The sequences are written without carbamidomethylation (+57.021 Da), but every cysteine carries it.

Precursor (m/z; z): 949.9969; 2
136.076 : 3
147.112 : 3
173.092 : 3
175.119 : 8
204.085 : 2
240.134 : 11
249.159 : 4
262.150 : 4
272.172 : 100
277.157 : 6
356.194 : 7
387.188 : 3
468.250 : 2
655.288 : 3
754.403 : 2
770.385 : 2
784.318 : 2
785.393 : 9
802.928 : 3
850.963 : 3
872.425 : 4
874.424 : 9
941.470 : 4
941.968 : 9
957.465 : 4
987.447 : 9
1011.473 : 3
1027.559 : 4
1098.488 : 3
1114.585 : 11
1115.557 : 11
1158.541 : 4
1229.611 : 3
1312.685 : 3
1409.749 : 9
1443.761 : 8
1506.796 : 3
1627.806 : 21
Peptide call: LGAMGLQLKDSPPGFDPR
Probability: 90%
PTMs: none
Formula: C84H135N23O25S
Intensity explained: 63%
Protein match: DNA-directed RNA polymerase subunit alpha (rpoA, Q0RRP3)
Protein positions: 301-318
Organism: Frankia alni
Observed mass: 1897.979 Da
Peak assignments:
136.076 : 3 <n/a>
147.112 : 3 <n/a>
173.092 : 3 <n/a>
175.119 : 8 <y1>
204.085 : 2 <n/a>
240.134 : 11 <n/a>
249.159 : 4 <n/a>
262.150 : 4 <n/a>
272.172 : 100 <y2>
277.157 : 6 <n/a>
356.194 : 7 <n/a>
387.188 : 3 <n/a>
468.250 : 2 <n/a>
655.288 : 3 <n/a>
754.403 : 2 <n/a>
770.385 : 2 <n/a>
784.318 : 2 <n/a>
785.393 : 9 <y7>
802.928 : 3 <n/a>
850.963 : 3 <n/a>
872.425 : 4 <y8>
874.424 : 9 <n/a>
941.470 : 4 <precursor-NH3^2>
941.968 : 9 <precursor-NH3^2 isotope>
957.465 : 4 <n/a>
987.447 : 9 <y9>
1011.473 : 3 <n/a>
1027.559 : 4 <b10>
1098.488 : 3 <n/a>
1114.585 : 11 <b11>
1115.557 : 11 <y10>
1158.541 : 4 <n/a>
1229.611 : 3 <n/a>
1312.685 : 3 <n/a>
1409.749 : 9 <n/a>
1443.761 : 8 <n/a>
1506.796 : 3 <n/a>
1627.806 : 21 <b16>

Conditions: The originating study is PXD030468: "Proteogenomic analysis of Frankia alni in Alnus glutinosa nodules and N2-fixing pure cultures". The material is from Frankia alni. Sample details: strain: ACN14a. The digestion used trypsin. The mass spectrometer was Q Exactive HF.